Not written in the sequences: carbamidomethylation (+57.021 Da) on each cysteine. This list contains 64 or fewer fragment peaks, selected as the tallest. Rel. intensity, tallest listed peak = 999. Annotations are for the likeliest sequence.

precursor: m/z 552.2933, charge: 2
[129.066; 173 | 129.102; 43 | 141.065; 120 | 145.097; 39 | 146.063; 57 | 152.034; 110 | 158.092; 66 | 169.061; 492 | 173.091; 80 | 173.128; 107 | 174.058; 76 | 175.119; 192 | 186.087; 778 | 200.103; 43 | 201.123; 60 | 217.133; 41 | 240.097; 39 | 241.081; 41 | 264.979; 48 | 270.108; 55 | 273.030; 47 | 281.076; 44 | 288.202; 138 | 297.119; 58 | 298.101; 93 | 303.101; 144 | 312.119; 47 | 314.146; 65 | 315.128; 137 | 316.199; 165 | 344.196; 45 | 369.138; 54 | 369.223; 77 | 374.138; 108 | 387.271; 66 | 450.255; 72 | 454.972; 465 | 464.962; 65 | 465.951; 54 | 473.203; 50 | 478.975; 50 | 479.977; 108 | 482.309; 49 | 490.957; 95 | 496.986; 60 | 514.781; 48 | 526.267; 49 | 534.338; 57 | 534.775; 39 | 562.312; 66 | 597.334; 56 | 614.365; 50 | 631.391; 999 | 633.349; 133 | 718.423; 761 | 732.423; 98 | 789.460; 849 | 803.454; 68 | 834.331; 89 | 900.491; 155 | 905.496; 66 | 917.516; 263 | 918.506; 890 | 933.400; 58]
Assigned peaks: {"631.391": "y5", "918.506": "y8", "789.460": "y7", "186.087": "b2", "718.423": "y6", "169.061": "b2-NH3", "175.119": "y1", "316.199": "y5²⁺", "900.491": "y8-H2O", "288.202": "y2", "315.128": "b3", "298.101": "b3-NH3", "158.092": "a2", "387.271": "y3", "297.119": "b3-H2O", "534.338": "y4", "369.138": "b4-NH3", "614.365": "y5-NH3", "473.203": "b5", "514.781": "y9-H2O²⁺", "344.196": "internal PFV"}
Candidate: GQQ(+0.98)ASPFVLR 0.99
Modifications: deamidation on Q3 | Elemental formula: C49H78N14O15 | Calculated mass: 1102.5771 Da | Matched intensity: 63% | Cleavages seen: 8 of 9 | Order not shown by the fragments: G1-Q2

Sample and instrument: Sample: Homo sapiens. Enzyme used for proteolysis: trypsin. Fragmentation by HCD.